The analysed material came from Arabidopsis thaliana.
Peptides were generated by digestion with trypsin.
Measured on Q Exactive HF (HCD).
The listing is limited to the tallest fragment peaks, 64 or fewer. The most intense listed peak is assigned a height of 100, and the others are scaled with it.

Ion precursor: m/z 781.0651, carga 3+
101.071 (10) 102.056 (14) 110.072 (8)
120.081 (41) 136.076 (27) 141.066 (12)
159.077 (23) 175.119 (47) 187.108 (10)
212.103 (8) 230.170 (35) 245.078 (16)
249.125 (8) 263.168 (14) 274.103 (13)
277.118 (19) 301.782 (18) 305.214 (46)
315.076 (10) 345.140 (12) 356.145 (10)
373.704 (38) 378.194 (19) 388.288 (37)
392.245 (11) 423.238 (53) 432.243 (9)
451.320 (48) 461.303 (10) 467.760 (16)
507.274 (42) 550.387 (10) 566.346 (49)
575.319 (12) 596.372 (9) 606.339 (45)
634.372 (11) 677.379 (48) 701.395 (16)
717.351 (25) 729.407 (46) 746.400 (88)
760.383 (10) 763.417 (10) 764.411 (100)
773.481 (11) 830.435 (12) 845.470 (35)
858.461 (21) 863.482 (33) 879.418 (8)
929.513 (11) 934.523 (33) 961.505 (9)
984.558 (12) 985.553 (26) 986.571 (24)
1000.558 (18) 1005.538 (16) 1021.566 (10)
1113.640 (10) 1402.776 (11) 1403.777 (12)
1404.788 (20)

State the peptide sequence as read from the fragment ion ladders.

The precursor appears at m/z 781.0651 with charge 3+; its neutral mass is 2340.173 Da.

y series | from C-terminus | start H2O + H+ (19.018):
y2 566.346: +547.328 = maybe D + K(+304.21); order not shown
y3 729.407: +163.061 = Y
y4 858.461: +129.054 = E
y5 1005.538: +147.077 = F
The last y ion falls 1335.64 short of MH+, which corresponds to residues not identified by this step

From the N-terminus, the b series, with one proton (1.007) as its origin:
b1 392.245: +391.238 = S with the terminal +304.21
b2 507.274: +115.029 = D
b3 606.339: +99.065 = V
b4 677.379: +71.040 = A
b5 764.411: +87.032 = S
b6 863.482: +99.071 = V
b7 934.523: +71.041 = A
b8 1021.566: +87.043 = S

The complement of y 1005.538 lies 315.08 from b 1021.566: residues not identified by this step

Combined: (+304.21)-SDVASVAS{315.08}FEY{547.328}. These steps give only the mass of each gap.

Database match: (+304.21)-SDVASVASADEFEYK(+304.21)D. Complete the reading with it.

- ADE: calculated 315.107, observed 315.08
- K(+304.21)D: calculated 547.329, observed 547.328
Its calculated mass is 2340.162 Da, and the precursor gives 2340.173.

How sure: almost certain
Peak assignments: Imm-E at 102.06; Imm-F at 120.08; Imm-Y at 136.08; int AS-H2O at 141.07; int AS at 159.08; int SV at 187.11; int DE at 245.08; int EF-CO at 249.13; int SAD at 274.10; int EF at 277.12; intact tag at 305.21; int ASAD at 345.14; b(1) at 392.25; b(2) at 507.27; y(2) at 566.35; int YK(+304.21) at 596.37; b(3) at 606.34; b(4) at 677.38; y(3) at 729.41; b(5)-H2O at 746.40; b(5) at 764.41; b(6)-H2O at 845.47; y(4) at 858.46; b(6) at 863.48; b(7) at 934.52; y(5) at 1005.54; b(8) at 1021.57